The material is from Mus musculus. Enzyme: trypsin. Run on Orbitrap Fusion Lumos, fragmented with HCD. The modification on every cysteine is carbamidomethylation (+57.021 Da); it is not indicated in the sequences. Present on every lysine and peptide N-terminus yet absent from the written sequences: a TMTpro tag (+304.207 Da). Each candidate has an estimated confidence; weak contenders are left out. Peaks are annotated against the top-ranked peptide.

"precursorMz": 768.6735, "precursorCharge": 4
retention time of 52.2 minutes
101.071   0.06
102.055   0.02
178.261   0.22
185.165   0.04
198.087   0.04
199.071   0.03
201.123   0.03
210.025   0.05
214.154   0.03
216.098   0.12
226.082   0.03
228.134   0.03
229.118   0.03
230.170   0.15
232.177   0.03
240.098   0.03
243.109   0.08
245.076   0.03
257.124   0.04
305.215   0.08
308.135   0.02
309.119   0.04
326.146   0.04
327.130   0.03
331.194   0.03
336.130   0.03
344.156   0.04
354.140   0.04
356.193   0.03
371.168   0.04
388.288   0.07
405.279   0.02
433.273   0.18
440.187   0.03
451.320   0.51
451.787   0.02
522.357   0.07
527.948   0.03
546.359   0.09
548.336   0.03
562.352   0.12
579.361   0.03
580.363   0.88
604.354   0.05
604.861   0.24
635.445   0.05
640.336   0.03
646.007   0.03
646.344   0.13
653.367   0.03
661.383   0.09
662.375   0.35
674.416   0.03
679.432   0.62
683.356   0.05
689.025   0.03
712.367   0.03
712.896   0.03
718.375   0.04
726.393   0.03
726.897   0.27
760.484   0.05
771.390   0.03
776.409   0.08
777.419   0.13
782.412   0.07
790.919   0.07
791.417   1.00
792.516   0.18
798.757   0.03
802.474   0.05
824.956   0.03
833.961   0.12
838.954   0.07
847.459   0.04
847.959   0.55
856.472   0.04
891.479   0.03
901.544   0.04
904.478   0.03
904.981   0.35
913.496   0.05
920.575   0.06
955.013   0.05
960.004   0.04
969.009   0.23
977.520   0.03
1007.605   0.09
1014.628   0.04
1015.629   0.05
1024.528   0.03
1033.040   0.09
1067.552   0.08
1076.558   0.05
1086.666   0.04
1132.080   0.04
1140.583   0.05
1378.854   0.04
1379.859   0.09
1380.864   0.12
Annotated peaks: b8++ = 791.417, y2 = 580.363, y3 = 679.432, b9++ = 847.959, y1 = 451.320, b10++ = 904.981, b6++ = 662.375, b7++ = 726.897, b5++ = 604.861, b11++ = 969.009, y4 = 792.516, b1 = 433.273, internal QS = 216.098, y2-H2O = 562.352, b3 = 661.383, y6 = 1007.605, b12++ = 1033.040, b2 = 546.359, b4 = 776.409, whole tag = 305.215, b13-H2O++ = 1067.552, internal NQ = 243.109, b8-H2O++ = 782.412, b9-H2O++ = 838.954, y5 = 920.575, Imm-Q = 101.071, b14++ = 1140.583, b13++ = 1076.558, internal QQS-H2O = 326.146, internal QS-H2O = 198.087, b14-NH3++ = 1132.080, internal QQS = 344.156, internal NQQ = 371.168, internal QQ = 257.124, b11-H2O++ = 960.004, b12-NH3++ = 1024.528, internal LD = 229.118, internal DE = 245.076, internal LD-CO = 201.123, b6-H2O++ = 653.367, internal DK = 548.336, internal IN = 228.134, internal INQ = 356.193, Imm-E = 102.055, a1 = 405.279, y5-H2O++ = 451.787
Leading candidate: QLDDKDEEINQQSQLVEK (prob. 99%)
Modified residues: only the fixed ones | Monoisotopic mass: 3070.6604 Da | Precursor error: +1.5 ppm | Cleavages seen: 17 of 17 | Source protein: Kinesin-1 heavy chain (Kif5b, Q61768) | Protein positions: 431-448 | Neutral mass: 3070.665 Da | Order not fixed by the main ion series: none